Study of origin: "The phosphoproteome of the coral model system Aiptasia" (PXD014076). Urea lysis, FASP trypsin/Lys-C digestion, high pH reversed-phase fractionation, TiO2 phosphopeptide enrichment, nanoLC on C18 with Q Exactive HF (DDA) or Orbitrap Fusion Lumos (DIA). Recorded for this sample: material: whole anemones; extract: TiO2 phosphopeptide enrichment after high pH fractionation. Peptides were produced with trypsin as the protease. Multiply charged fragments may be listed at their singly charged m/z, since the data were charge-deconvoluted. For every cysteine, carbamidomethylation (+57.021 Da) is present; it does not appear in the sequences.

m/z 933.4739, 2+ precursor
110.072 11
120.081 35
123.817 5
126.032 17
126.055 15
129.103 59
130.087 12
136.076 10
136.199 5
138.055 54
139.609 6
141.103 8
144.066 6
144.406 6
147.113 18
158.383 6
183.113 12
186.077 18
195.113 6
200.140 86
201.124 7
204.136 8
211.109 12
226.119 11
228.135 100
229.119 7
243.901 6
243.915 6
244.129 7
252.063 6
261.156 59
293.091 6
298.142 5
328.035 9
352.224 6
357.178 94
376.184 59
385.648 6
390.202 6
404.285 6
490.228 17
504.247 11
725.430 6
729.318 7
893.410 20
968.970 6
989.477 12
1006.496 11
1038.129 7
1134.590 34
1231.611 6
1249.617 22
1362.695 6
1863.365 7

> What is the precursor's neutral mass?
(m/z − 1.00728) × 2 = 1864.933 Da.

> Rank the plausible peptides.
NLEFIDKLFQQNN(deam)GGK
Probability correct: 98%
Next best: none

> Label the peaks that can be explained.
147.113 is y1, 204.136 is y2, 261.156 is y3, 376.184 is y4, 490.228 is y5, 893.410 is y8, 1006.496 is y9, 1134.590 is y10, 1249.617 is y11, 1362.695 is y12, 228.135 is b2, 357.178 is b3, 504.247 is b4, 129.103 is y1-18, 130.087 is y1-17, 244.129 is y3-17, 729.318 is y7-17, 989.477 is y9-17, 211.109 is b2-17, 200.140 is a2, 201.124 is int(ID-28), 229.119 is int(ID), 390.202 is int(LEF), 120.081 is immonium F

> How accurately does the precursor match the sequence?
Theory gives m/z 933.4732; the error is then +0.7 ppm.

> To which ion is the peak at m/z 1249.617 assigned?
m/z: 1249.617 | Ion: y11 | Description: the last 11 residues (DKLFQQNNGGK), charge 1+

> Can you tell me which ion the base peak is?
It is b2 at m/z 228.135: the first 2 residues (NL), charge 1+.